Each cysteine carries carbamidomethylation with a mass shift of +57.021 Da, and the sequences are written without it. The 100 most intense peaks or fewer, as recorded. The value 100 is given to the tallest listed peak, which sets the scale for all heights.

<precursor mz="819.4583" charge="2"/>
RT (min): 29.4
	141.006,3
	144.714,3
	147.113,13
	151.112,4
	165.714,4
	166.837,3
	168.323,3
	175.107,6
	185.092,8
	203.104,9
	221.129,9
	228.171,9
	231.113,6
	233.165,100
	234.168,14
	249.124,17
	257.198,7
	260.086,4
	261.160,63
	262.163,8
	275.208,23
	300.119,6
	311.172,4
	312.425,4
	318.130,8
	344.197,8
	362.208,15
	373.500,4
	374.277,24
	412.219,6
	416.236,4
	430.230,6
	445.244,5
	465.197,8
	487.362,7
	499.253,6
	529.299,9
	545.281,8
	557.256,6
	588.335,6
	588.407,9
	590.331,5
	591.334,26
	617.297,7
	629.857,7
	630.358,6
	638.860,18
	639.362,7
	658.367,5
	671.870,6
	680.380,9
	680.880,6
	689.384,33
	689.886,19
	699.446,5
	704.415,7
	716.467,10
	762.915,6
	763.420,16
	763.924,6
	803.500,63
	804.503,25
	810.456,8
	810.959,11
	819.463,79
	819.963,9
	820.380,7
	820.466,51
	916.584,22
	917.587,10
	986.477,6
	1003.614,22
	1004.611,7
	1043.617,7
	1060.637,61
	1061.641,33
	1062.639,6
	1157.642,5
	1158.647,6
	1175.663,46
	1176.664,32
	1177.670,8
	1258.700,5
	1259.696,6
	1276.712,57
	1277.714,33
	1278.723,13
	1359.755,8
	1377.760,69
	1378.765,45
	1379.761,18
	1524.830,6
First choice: IFTTDGSISQTIVKK (confidence 99%)
PTMs: none
Molecular formula: C73H124N18O24
Theoretical neutral mass: 1636.9036 Da
Mass error: -0.9 ppm
Bonds covered: 14 of 14
Species: Flavobacterium johnsoniae
Residues whose order the peaks leave open: none
Annotated peaks: 147.113: y1, 175.107: TT-CO internal, 185.092: TT-H2O internal, 203.104: TT internal, 221.129: FT-CO internal, 228.171: VK internal, 231.113: FT-H2O internal, 233.165: a2, 234.168: a2 M+1, 249.124: FT internal, 257.198: y2-H2O, 260.086: DGS internal, 261.160: b2, 262.163: b2 M+1, 275.208: y2, 300.119: TTD-H2O internal, 318.130: TTD internal, 344.197: b3-H2O, 362.208: b3, 374.277: y3, 430.230: ISQT internal, 445.244: b4-H2O, 465.197: FTTD internal, 487.362: y4, 588.335: y11^2, 588.407: y5, 617.297: b6-H2O, 629.857: y12-H2O^2, 630.358: y12-H2O^2 M+1, 638.860: y12^2, 639.362: y12^2 M+1, 680.380: y13-H2O^2, 680.880: y13-H2O^2 M+1, 689.384: y13^2, 689.886: y13^2 M+1, 699.446: y6-NH3, 716.467: y6, 762.915: y14^2, 803.500: y7, 804.503: y7 M+1, 810.456: p-H2O^2, 810.959: p-H2O^2 M+1, 819.463: p^2, 819.963: p^2 M+1, 916.584: y8, 917.587: y8 M+1, 1003.614: y9, 1004.611: y9 M+1, 1043.617: y10-NH3, 1060.637: y10, 1061.641: y10 M+1, 1062.639: y10 M+2, 1158.647: y11-NH3, 1175.663: y11, 1176.664: y11 M+1, 1177.670: y11 M+2, 1258.700: y12-H2O, 1259.696: y12-NH3, 1276.712: y12, 1277.714: y12 M+1, 1278.723: y12 M+2, 1359.755: y13-H2O, 1377.760: y13, 1378.765: y13 M+1, 1379.761: y13 M+2, 1524.830: y14

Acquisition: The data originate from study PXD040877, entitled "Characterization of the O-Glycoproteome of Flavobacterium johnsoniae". Sampled organism(s): Flavobacterium johnsoniae UW101. Sample conditions: strain: UW101; extract: SDS-PAGE gel bands, trypsin digest. The enzyme used for digestion was trypsin. Instrument used: Orbitrap Fusion Lumos.